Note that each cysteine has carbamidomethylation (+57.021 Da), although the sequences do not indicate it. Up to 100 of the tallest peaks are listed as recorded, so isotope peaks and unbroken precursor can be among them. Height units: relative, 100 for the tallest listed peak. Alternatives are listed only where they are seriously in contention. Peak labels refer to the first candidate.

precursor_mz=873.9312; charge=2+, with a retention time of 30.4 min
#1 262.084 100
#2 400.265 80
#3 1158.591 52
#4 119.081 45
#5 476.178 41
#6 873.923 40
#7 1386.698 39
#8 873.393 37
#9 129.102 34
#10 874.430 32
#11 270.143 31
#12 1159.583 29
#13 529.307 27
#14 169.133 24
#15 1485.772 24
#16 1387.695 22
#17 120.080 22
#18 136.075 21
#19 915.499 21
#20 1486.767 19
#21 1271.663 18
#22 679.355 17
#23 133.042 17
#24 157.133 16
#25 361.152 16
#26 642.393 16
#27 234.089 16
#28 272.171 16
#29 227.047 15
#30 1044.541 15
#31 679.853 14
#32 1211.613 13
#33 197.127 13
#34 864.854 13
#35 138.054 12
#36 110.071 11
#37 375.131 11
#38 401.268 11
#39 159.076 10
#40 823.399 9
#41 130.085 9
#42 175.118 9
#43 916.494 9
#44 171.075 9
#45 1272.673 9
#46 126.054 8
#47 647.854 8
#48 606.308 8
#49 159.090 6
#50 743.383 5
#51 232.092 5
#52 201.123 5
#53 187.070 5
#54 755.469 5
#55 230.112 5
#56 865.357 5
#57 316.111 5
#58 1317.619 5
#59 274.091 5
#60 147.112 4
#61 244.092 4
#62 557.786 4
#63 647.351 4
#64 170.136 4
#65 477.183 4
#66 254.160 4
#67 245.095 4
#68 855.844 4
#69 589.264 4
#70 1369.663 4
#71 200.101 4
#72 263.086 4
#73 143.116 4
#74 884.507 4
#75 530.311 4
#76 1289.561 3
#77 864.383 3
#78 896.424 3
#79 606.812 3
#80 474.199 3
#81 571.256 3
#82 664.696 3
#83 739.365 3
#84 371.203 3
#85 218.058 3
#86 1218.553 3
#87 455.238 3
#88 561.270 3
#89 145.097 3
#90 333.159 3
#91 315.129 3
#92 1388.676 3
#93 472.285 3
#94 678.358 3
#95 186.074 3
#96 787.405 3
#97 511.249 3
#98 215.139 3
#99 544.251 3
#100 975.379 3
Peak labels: y(1)-H2O at 129.102, y(1)-NH3 at 130.085, immonium C(cam) at 133.042, y(1) at 147.112, a(2) at 234.089, internal-NE at 244.092, internal-PR at 254.160, b(2) at 262.084, b(2) M+1 at 263.086, a(3) at 333.159, b(3) at 361.152, internal-CVD at 375.131, y(3) at 400.265, y(3) M+1 at 401.268, b(4) at 476.178, b(4) M+1 at 477.183, y(4) at 529.307, y(4) M+1 at 530.311, a(5) at 561.270, b(5)-H2O at 571.256, b(5) at 589.264, y(5) at 642.393, y(12)(2+) at 743.383, y(6) at 755.469, y(13)(2+) at 823.399, precursor(2+) at 873.923, precursor(2+) M+1 at 874.430, y(7) at 915.499, y(8) at 1044.541, y(9) at 1158.591, b(10) at 1218.553, y(10) at 1271.663, y(10) M+1 at 1272.673, y(11)-NH3 at 1369.663, y(11) at 1386.698, y(11) M+1 at 1387.695, y(12) at 1485.772, y(12) M+1 at 1486.767
Candidate: TCVDINECLLEPRK, very high, 99%
Modifications: only the fixed ones | Elemental formula: C72H123N21O25S2 | Monoisotopic mass: 1745.8440 Da | Matched intensity: 57% | Taxon: Homo sapiens | Precursor neutral mass: 1745.848 Da | Order not fixed by the main ion series: P12-R13

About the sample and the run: The biological material was derived from Homo sapiens. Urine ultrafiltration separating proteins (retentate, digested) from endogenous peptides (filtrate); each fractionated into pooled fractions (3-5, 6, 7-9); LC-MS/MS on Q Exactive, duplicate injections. Recorded for this sample: material: urine; clinical group: healthy; extract: protein fraction (ultrafiltration retentate, digested); fraction: fraction 6; method: LC-MS/MS, Q Exactive. Fragmentation method: HCD.